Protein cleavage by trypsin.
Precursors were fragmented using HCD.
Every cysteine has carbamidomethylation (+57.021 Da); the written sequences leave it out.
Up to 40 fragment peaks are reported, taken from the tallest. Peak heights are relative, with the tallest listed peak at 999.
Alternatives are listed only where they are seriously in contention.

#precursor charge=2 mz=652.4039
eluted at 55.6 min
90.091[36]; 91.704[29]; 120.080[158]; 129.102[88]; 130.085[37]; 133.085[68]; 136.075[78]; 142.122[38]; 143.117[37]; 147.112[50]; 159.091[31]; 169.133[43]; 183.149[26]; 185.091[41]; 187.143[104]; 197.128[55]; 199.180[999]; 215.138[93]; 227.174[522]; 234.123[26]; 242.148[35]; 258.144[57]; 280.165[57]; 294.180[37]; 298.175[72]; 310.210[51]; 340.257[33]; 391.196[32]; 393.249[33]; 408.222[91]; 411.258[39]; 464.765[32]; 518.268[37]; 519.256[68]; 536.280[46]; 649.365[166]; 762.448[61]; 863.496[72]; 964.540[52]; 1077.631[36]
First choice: LILTTILQNFK (prob. 0.99)
Modifications: none; Formula: C62H106N14O16; Calculated mass: 1302.7911 Da; Error: +1.6 ppm; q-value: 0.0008; Termini: one end was not made by the enzyme; Order taken from the database: none
Peaks accounted for:
199.18: a2
227.17: b2
649.37: y5
120.08: imm. F
187.14: internal LT-CO
215.14: internal LT
408.22: y3
129.10: y1-H2O
863.50: y7
519.26: y4-NH3
762.45: y6
197.13: internal LT-H2O
964.54: y8
147.11: y1
536.28: y4
518.27: y4-H2O
294.18: y2
130.09: y1-NH3
1077.63: y9
242.15: internal LQ
340.26: b3
391.20: y3-NH3